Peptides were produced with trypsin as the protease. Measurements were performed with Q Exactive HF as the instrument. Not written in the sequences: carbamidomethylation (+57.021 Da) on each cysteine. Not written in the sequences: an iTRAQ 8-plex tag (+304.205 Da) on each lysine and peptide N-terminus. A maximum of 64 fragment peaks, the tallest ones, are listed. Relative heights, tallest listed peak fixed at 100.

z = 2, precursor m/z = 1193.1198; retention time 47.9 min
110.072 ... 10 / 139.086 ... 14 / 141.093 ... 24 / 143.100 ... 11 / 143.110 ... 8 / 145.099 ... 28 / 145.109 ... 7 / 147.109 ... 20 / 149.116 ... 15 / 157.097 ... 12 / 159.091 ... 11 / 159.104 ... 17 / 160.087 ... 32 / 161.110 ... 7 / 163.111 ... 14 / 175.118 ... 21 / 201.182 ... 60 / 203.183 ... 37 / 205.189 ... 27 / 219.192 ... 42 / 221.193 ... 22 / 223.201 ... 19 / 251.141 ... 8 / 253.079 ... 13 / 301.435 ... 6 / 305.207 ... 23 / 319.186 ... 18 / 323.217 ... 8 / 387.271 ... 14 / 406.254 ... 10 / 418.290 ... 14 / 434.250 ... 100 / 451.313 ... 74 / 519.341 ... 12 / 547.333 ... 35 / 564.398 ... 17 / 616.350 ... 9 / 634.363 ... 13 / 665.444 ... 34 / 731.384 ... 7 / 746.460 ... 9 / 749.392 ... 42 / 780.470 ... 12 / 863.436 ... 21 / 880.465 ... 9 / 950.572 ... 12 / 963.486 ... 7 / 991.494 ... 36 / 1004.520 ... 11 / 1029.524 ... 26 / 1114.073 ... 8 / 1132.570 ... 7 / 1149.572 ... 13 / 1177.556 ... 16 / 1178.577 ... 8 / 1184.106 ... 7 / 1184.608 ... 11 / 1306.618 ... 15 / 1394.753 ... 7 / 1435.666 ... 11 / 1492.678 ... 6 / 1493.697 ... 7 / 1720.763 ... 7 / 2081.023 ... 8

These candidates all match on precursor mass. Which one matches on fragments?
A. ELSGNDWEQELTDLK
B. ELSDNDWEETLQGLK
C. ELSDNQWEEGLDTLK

(C)
How many b and y ions does each candidate match? 7 for A, 7 for B and 17 for C.

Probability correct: 99%
What each peak is: b1 (434.250), y1 (451.313), b4 (749.392), b6 (991.494), b2 (547.333), y3 (665.444), whole tag (305.207), b5 (863.436), y2 (564.398), b7 (1177.556), b8 (1306.618), a7 (1149.572), b3 (634.363), a2 (519.341), y4 (780.470), y6 (950.572), precursor-NH3 2+ (1184.608), b9 (1435.666), Imm-W (159.091), a1 (406.254), b3-H2O (616.350), y9 (1394.753), precursor-H2O 2+ (1184.106), b4-H2O (731.384), b12 (1720.763), b10 (1492.678)